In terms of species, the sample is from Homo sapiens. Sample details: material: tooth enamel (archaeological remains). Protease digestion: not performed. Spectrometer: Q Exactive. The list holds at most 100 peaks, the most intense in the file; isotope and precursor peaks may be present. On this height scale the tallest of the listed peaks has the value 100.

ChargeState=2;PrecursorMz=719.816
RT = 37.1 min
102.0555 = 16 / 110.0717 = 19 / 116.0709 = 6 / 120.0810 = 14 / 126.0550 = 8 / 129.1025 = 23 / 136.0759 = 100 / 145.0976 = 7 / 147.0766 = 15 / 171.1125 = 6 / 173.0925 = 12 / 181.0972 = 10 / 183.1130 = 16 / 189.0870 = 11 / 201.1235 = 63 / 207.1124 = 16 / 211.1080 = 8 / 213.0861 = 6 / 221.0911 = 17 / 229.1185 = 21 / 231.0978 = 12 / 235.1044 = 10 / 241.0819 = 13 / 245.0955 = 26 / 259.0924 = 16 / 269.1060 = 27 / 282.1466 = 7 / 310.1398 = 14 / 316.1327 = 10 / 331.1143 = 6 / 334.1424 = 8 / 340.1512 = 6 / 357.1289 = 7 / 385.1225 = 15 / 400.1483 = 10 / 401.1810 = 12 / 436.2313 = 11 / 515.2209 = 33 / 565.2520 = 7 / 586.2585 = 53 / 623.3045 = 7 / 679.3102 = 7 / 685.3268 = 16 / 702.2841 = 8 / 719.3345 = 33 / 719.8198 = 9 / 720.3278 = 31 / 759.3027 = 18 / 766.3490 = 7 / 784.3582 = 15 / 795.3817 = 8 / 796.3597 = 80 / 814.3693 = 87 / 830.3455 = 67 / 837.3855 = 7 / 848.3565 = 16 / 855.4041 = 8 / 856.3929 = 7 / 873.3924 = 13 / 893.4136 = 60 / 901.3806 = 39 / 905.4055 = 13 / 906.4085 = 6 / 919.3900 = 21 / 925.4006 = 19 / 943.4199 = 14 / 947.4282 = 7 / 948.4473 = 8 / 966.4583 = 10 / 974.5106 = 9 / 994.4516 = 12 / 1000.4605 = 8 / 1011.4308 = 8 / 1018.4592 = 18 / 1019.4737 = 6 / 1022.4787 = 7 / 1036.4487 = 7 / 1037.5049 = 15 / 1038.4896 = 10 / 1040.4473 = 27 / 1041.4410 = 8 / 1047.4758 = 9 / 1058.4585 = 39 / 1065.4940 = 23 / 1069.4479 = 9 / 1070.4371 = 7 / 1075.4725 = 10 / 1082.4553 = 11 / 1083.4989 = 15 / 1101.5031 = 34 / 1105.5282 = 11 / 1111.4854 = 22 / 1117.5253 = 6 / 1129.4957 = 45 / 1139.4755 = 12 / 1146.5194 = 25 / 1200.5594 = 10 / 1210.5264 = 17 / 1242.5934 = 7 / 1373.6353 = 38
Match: EVAGGREDPM[Oxidation]AYGA, confident, 99%
Modifications: oxidation on M10
Molecular formula: C59H91N17O23S
Matched intensity: 43%
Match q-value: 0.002
Protein's organism: Homo sapiens
Measured neutral mass: 1437.617 Da
Peak assignments: y2 (147.08), y3 (310.14), y10 (1082.46), y11 (1139.48), y12 (1210.53), b2 (229.12), b8 (814.37), b10 (1058.46), b11 (1129.50), b11²⁺ (565.25), y10-CH4SO (1018.46), y12-CH4SO (1146.52), b2-H2O (211.11), b3-H2O (282.15), b8-H2O (796.36), b9-H2O (893.41), b10-H2O (1040.45), b11-CH4SO (1065.49), b11-H2O (1111.49), a1 (102.06), a2 (201.12), a11 (1101.50), precursor²⁺ (719.82), int. PM[Oxidation]A (316.13), int. RED (401.18), immonium Y (136.08)